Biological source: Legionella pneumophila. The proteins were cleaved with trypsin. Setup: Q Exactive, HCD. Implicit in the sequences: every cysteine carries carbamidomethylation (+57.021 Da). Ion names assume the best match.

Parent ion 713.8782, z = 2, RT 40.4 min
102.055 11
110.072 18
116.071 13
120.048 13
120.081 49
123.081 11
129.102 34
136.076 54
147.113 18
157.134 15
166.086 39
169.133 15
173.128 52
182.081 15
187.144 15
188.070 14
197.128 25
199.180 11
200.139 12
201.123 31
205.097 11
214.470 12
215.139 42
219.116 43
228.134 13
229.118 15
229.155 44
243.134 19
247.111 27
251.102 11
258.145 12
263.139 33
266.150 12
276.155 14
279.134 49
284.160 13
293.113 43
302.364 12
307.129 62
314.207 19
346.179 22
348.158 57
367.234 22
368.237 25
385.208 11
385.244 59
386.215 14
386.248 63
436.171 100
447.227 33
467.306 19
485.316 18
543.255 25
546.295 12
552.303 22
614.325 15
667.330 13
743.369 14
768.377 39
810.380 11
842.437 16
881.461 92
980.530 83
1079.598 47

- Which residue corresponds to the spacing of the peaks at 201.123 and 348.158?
  The two peaks differ by 147.035; this matches methionine (M) with oxidation, residue mass 147.035.

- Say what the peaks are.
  {"y1 +K": 147.11, "y2 +E": 276.16, "y4 +YI": 552.30, "y5 +D": 667.33, "y6 +T": 768.38, "y7 +L": 881.46, "y8 +V": 980.53, "y9 +V": 1079.60, "b2 +SL": 201.12, "b3 +M[Oxidation]": 348.16, "b4 +V": 447.23, "b5 +V": 546.30, "y1-H2O": 129.10, "y2-H2O": 258.15, "b3-CH4SO": 284.16, "a2": 173.13, "int. VLT": 314.21, "int. M[Oxidation]VV": 346.18, "imm E": 102.06, "imm Y": 136.08}

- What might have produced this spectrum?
  1. SLM[Oxidation]VVLTDYIEK [very high]